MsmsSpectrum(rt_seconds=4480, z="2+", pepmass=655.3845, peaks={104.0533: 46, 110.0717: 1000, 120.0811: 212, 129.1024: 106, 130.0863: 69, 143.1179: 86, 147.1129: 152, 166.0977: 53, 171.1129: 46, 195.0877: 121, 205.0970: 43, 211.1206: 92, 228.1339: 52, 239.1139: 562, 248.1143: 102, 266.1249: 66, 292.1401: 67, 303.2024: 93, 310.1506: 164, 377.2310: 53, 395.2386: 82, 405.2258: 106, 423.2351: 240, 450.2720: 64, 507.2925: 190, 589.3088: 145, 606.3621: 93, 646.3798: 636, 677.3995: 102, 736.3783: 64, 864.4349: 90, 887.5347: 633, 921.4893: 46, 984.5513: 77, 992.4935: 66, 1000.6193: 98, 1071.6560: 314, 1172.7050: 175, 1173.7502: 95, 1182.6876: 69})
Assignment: HTALPIAVGFGVK, 99%
PTMs: none; Theoretical neutral mass: 1308.7554 Da; Precursor error: -0.7 ppm; Intensity explained: 83%; Backbone bonds with an ion: 10 of 12; Protein match: Tryptophan synthase alpha chain (trpA, A0ABX6ELJ0); Observed mass: 1308.754 Da
Peak labels:
ion	m/z
imm. H	110.0717
imm. F	120.0811
y1-H2O	129.1024
y1-NH3	130.0863
AV-CO internal	143.1179
y1	147.1129
AV internal	171.1129
GF internal	205.0970
a2	211.1206
AVG internal	228.1339
b2	239.1139
b3-H2O	292.1401
y3	303.2024
b3	310.1506
a4	395.2386
b4-H2O	405.2258
b4	423.2351
y4	450.2720
y5	507.2925
y6	606.3621
p-H2O++	646.3798
y7	677.3995
y9	887.5347
y10	1000.6193
y11	1071.6560
y12	1172.7050

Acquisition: Material from Methylocystis hydrogenophila was analysed. Recorded for this sample: strain: SC2; material: cells. The digestion used trypsin. Acquisition was done on Q Exactive.